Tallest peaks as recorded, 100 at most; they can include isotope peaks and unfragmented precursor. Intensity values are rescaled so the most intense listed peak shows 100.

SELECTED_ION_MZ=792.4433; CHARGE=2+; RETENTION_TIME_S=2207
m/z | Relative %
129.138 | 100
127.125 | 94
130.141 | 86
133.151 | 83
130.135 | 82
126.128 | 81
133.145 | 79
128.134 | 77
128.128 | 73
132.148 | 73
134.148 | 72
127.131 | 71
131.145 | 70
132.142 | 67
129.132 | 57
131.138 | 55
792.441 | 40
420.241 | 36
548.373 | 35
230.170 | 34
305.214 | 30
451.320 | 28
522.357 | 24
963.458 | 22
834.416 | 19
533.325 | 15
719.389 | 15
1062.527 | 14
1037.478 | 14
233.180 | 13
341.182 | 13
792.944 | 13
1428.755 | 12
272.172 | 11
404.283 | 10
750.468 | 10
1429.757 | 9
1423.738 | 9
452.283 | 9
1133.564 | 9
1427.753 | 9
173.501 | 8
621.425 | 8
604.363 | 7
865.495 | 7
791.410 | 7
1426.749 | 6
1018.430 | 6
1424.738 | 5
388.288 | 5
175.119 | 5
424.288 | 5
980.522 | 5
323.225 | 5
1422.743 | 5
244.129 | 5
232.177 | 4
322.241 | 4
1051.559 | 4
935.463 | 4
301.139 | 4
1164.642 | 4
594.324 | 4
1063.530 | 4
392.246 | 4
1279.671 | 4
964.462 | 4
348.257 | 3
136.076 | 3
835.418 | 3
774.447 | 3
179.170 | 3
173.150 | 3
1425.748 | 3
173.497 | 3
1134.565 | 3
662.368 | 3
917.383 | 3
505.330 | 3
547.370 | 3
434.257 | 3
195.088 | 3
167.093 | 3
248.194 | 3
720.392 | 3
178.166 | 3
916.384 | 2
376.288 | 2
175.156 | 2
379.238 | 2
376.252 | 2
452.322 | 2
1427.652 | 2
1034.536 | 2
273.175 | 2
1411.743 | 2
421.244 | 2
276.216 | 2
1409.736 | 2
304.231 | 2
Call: [TMTpro]-DIADDEVAK[TMTpro]
Match confidence: high, 99%
Chemical formula: C56[13C]14H116N12[15N]4O24
Mass error: +1.3 ppm
Bond coverage: 8 of 8
Neutral mass: 1582.872 Da
Residues the ladder does not order: none
Interpreted peaks:
- 451.320: y1
- 522.357: y2
- 621.425: y3
- 750.468: y4
- 865.495: y5
- 980.522: y6
- 1051.559: y7
- 1164.642: y8
- 420.241: b1
- 533.325: b2
- 604.363: b3
- 719.389: b4
- 834.416: b5
- 963.458: b6
- 1062.527: b7
- 1133.564: b8
- 1034.536: y7-17
- 392.246: a1
- 505.330: a2
- 935.463: a6
- 792.441: parent^2+
- 305.214: whole tag
- 126.128: reporter ion
- 127.125: reporter ion
- 127.131: reporter ion
- 128.128: reporter ion
- 128.134: reporter ion
- 129.132: reporter ion
- 129.138: reporter ion
- 130.135: reporter ion
- 130.141: reporter ion
- 131.138: reporter ion
- 131.145: reporter ion
- 132.142: reporter ion
- 132.148: reporter ion
- 133.145: reporter ion
- 133.151: reporter ion
- 134.148: reporter ion
- 421.244: b1 isotope
- 452.322: y1 isotope
- 720.392: b4 isotope
- 792.944: parent^2+ isotope
- 835.418: b5 isotope
- 964.462: b6 isotope
- 1063.530: b7 isotope
- 1134.565: b8 isotope

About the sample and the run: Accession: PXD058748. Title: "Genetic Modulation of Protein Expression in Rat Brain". Species of origin: Rattus norvegicus. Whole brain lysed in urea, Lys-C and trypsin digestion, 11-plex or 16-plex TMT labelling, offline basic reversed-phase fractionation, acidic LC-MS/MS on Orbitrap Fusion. Experimental condition: material: whole brain. The peptides come from proteins digested with trypsin. Spectra from Orbitrap Fusion, fragmentation method HCD.